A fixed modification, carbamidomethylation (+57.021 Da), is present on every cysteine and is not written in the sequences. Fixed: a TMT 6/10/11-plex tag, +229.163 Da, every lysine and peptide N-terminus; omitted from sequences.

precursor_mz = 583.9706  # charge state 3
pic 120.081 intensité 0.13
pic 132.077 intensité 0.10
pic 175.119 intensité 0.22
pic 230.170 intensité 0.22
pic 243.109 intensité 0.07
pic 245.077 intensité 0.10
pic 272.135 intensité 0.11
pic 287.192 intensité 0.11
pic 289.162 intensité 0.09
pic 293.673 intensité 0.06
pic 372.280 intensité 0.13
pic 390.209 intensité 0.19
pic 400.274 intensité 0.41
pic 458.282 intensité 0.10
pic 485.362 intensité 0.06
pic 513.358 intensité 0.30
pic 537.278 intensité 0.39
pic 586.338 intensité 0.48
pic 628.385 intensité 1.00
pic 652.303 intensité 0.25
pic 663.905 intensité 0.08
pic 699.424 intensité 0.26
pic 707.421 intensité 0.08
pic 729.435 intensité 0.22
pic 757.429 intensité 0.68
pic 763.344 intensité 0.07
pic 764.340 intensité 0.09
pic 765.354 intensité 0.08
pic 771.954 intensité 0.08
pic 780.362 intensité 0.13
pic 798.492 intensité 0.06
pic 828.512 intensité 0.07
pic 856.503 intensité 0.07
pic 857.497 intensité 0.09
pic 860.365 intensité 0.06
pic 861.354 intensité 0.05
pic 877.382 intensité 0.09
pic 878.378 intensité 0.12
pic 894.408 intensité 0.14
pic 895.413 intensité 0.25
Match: GLIDEVNQDFTNR
Certainty: 99%
Calculated mass: 1748.8896 Da; Precursor error: +0.2 ppm; Cleavages seen: 12 of 12; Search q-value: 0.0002; From protein: Fibrinogen alpha chain (FGA, P02671); Position in protein: 72-84; Taxon: Homo sapiens
Peak annotations:
- 120.081: Imm-F
- 175.119: y1
- 230.170: intact tag
- 243.109: internal NQ
- 245.077: internal DE
- 272.135: y2-NH3
- 287.192: b1
- 289.162: y2
- 372.280: a2
- 390.209: y3
- 400.274: b2
- 485.362: a3
- 513.358: b3
- 537.278: y4
- 628.385: b4
- 652.303: y5
- 729.435: a5
- 757.429: b5
- 763.344: y6-NH3
- 780.362: y6
- 856.503: b6
- 877.382: y7-NH3
- 894.408: y7

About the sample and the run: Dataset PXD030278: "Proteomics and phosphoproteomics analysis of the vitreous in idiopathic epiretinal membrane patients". The analysed material came from Homo sapiens. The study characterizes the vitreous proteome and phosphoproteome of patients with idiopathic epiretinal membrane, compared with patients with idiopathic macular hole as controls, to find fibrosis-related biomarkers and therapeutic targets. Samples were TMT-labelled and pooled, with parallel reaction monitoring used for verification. The sample: material: vitreous humor. Digestion was done with trypsin. Fragmentation by HCD; spectra measured on Orbitrap Exploris 480.